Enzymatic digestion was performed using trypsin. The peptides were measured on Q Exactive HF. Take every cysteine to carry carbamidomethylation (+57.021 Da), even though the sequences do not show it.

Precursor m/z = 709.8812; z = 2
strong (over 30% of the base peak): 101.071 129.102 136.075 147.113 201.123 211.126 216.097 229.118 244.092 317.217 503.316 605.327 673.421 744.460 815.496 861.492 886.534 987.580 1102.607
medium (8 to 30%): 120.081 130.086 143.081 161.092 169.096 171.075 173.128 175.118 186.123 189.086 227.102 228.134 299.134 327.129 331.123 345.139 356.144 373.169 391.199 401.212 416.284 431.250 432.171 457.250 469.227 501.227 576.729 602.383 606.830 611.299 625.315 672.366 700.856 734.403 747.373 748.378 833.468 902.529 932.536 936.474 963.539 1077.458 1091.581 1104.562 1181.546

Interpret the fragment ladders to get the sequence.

Taking the precursor at m/z 709.8812 with its charge of 2+, we get a neutral mass of 1417.748 Da.

y ladder, read from the C-terminal end, beginning with water plus a proton (19.018):
y1 147.113: +128.095 = K
y3 317.217: +170.104 = a gap, perhaps A + V, or G + L/I
y4 416.284: +99.067 = V
y5 503.316: +87.032 = S
y6 602.383: +99.067 = V
y7 673.421: +71.038 = A
y8 744.460: +71.039 = A
y9 815.496: +71.036 = A
y10 886.534: +71.038 = A
y11 987.580: +101.046 = T
y12 1102.607: +115.027 = D
The whole peptide (MH+) lies 316.15 above the last y ion, matching a gap, perhaps C(+57.02) + R

b-ion series, N-terminus onward, starting at 1.007 (a proton):
b2 189.086: +188.079 = a gap, perhaps G + M, or S + T
b4 432.171: +243.085 = a gap, perhaps D + Q, or E + N, or G + W

Between the cleavages of b 189.086 and y 1102.607, by the precursor mass: 128.07 = Q

Putting the steps together: [188.079]QDTAAAAVSV[170.104]K. This is not a full sequence.

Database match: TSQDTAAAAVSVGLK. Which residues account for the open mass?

TS accounts for the 188.079 gap (calc. 188.080).
GL accounts for the 170.104 gap (calc. 170.106).
The peptide's calculated mass is 1417.741 Da.

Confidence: 99%
Peaks accounted for: {"y9": 815.496, "immonium Q": 101.071, "y8": 744.460, "y1-H2O": 129.102, "y10": 886.534, "y12": 1102.607, "y1": 147.113, "y11": 987.580, "y3": 317.217, "y5": 503.316, "y7": 673.421, "b2": 189.086, "a2": 161.092, "y13-H2O^2+": 606.830, "y6": 602.383, "b4": 432.171, "QDT-H2O internal": 327.129, "SQD internal": 331.123, "y4": 416.284, "b3-H2O": 299.134, "QDT internal": 345.139, "b2-H2O": 171.075, "y1-NH3": 130.086}